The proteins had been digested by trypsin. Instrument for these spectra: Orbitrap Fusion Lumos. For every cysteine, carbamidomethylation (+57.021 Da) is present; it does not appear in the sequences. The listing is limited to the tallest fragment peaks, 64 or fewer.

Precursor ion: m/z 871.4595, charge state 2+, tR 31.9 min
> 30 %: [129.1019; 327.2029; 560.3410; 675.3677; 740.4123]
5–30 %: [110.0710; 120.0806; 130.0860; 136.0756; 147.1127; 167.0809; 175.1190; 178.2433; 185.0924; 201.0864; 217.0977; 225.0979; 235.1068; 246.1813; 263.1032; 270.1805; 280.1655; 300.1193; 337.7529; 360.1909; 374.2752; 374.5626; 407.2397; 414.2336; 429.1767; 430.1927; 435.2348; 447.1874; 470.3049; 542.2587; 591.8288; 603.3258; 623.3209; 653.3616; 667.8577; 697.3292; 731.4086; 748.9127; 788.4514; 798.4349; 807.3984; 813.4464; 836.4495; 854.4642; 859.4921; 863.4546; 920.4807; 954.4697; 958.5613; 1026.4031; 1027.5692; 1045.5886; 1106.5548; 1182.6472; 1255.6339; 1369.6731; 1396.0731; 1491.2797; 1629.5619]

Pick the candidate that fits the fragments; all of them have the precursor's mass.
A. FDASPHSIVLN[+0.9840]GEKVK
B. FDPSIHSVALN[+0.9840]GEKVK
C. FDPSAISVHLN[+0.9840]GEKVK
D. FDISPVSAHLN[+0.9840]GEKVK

Result: B, FDPSIHSVALN[+0.9840]GEKVK.

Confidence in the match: 99%
Annotated peaks: 147.1127 -> y1+ | 246.1813 -> y2+ | 374.2752 -> y3+ | 560.3410 -> y5+ | 675.3677 -> y6+ | 788.4514 -> y7+ | 859.4921 -> y8+ | 958.5613 -> y9+ | 1045.5886 -> y10+ | 1182.6472 -> y11+ | 591.8288 -> y11++ | 740.4123 -> y14++ | 263.1032 -> b2+ | 447.1874 -> b4+ | 697.3292 -> b6+ | 954.4697 -> b9+ | 129.1019 -> y1-H2O+ | 130.0860 -> y1-NH3+ | 1027.5692 -> y10-H2O+ | 731.4086 -> y14-H2O++ | 429.1767 -> b4-H2O+ | 542.2587 -> b5-H2O+ | 235.1068 -> a2+ | 167.0809 -> int. PS-H2O | 185.0924 -> int. PS | 225.0979 -> int. HS | 300.1193 -> int. DPS | 414.2336 -> int. GEKV | 430.1927 -> int. N[+0.9840]GEK | 435.2348 -> int. PSIH | 110.0710 -> imm. H | 120.0806 -> imm. F